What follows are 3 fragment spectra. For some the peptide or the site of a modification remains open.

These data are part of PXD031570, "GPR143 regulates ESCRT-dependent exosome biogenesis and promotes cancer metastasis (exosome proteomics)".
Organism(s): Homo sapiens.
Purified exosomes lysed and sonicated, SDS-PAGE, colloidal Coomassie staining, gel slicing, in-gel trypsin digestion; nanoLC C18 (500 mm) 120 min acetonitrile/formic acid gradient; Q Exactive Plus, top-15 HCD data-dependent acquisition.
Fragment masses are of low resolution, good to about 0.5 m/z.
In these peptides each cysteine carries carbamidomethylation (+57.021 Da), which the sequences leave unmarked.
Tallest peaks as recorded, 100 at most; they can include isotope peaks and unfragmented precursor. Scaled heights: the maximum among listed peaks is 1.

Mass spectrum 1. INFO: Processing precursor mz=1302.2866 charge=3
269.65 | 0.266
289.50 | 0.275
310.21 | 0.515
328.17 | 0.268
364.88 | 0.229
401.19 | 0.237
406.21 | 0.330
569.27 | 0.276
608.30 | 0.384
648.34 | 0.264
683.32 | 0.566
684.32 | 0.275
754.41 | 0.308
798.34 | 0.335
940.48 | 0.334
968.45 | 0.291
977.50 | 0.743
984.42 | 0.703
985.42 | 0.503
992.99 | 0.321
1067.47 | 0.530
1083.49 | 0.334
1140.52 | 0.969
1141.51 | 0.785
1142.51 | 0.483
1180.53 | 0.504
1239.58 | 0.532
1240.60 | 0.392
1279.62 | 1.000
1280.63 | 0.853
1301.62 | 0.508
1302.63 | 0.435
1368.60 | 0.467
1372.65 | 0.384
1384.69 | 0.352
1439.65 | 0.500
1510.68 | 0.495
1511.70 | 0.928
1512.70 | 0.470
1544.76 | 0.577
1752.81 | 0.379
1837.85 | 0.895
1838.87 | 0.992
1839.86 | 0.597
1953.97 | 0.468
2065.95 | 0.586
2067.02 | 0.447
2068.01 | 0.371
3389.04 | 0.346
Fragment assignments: -
Suggested sequence: not identified
Precursor neutral mass: 3903.838 Da

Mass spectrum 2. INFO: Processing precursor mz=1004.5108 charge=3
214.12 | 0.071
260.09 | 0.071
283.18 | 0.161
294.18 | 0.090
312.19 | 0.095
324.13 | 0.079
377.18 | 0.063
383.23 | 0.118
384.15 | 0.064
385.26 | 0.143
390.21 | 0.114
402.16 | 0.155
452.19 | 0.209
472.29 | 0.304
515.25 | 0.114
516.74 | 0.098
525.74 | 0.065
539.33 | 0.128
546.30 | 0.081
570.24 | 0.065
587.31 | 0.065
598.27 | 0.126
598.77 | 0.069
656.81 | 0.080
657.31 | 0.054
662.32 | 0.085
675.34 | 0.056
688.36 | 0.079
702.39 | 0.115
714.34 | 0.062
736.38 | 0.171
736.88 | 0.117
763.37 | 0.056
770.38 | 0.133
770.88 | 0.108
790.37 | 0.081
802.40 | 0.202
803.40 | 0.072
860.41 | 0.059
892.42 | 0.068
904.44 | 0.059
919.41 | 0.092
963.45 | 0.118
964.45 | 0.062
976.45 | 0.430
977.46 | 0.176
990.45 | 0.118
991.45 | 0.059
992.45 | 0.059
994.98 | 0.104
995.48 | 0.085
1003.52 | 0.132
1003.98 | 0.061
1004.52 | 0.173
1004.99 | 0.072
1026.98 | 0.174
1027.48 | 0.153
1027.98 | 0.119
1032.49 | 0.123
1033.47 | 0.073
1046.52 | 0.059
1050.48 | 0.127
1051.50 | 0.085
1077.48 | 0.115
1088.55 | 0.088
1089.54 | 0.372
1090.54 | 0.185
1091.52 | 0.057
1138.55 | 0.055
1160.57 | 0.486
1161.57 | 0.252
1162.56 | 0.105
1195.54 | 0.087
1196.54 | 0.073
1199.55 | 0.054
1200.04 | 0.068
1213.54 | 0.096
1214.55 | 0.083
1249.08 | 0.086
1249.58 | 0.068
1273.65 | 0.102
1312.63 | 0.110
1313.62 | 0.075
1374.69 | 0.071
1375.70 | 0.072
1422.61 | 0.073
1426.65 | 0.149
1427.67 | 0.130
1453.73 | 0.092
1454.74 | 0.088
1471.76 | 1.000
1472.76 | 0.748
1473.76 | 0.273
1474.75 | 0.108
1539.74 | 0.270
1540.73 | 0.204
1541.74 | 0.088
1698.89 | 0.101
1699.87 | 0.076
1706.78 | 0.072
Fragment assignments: -
Suggested sequence: unidentified
Precursor neutral mass: 3010.511 Da

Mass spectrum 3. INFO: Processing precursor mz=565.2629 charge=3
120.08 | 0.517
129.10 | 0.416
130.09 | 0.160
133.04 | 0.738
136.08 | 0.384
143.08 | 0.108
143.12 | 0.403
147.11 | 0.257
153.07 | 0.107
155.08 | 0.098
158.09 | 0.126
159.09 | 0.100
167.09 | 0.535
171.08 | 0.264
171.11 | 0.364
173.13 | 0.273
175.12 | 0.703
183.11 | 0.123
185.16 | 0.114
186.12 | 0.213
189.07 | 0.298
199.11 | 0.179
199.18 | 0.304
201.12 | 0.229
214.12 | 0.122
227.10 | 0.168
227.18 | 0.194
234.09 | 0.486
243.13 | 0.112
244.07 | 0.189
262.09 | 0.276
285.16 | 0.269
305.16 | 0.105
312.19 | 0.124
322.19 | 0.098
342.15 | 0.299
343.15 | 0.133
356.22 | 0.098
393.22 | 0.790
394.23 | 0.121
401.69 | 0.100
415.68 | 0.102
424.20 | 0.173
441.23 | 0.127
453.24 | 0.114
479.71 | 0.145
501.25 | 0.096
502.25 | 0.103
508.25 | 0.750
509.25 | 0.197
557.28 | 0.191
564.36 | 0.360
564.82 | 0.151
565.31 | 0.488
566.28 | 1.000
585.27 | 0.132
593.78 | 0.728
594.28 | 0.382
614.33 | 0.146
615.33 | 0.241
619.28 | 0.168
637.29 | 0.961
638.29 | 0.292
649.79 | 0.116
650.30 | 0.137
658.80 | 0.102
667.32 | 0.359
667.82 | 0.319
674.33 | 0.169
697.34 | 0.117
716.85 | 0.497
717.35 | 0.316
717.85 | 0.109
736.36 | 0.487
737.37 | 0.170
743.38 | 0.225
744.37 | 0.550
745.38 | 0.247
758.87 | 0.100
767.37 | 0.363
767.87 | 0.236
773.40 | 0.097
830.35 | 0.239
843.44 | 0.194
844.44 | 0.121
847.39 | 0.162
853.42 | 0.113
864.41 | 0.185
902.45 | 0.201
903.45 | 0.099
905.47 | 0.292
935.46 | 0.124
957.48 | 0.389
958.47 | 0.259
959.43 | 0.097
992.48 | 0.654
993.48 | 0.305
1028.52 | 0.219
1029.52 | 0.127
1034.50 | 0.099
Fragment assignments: -
Suggested sequence: none found
Precursor neutral mass: 1692.767 Da